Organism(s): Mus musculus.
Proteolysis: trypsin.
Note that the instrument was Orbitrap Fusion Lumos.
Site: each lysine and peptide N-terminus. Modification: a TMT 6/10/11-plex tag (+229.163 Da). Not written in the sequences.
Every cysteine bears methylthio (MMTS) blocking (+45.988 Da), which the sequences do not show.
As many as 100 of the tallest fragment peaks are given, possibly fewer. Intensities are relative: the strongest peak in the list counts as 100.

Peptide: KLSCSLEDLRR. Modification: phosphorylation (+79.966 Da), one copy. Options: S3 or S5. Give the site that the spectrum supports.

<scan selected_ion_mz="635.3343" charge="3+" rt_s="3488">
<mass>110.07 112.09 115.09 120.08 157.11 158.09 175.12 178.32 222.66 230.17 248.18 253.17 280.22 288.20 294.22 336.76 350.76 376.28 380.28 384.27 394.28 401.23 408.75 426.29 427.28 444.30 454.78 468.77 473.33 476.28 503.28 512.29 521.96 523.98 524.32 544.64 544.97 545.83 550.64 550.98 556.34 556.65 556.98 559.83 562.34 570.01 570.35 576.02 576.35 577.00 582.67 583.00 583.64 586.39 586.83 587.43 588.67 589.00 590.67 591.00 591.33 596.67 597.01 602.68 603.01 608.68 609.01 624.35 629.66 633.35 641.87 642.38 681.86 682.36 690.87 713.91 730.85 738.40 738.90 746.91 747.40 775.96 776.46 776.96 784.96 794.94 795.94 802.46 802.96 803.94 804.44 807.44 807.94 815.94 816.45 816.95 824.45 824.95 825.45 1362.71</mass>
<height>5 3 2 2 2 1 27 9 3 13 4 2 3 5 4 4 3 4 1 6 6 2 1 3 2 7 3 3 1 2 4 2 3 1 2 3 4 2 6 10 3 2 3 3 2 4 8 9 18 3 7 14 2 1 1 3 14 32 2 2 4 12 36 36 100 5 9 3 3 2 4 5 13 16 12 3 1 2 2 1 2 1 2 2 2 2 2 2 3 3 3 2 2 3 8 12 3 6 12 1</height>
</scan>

The site is S5: KLSCS[Phospho]LEDLRR. A modification at S5 accounts for b3++ at 394.28 and b4++ at 468.77, whereas one at S3 does not.

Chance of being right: 0.99
Fragment matches: 112.09 (immonium R-NH3); 157.11 (y1-H2O+); 158.09 (y1-NH3+); 175.12 (y1+); 222.66 (y3++); 230.17 (intact tag); 294.22 (b1++); 350.76 (b2++); 394.28 (b3++); 401.23 (y6++); 426.29 (y3-H2O+); 427.28 (y3-NH3+); 444.30 (y3+); 468.77 (b4++); 503.28 (b5-H3PO4++); 559.83 (b6-H3PO4++); 587.43 (b1+); 602.68 (precursor-H3PO4+++); 624.35 (b7-H3PO4++); 629.66 (precursor-NH3+++); 681.86 (b8-H3PO4++); 682.36 (b8-H3PO4++ 13C); 730.85 (b8++); 738.40 (b9-H3PO4++); 738.90 (b9-H3PO4++ 13C); 816.45 (b10-H3PO4++); 816.95 (b10-H3PO4++ 13C); 1362.71 (b8-H3PO4+)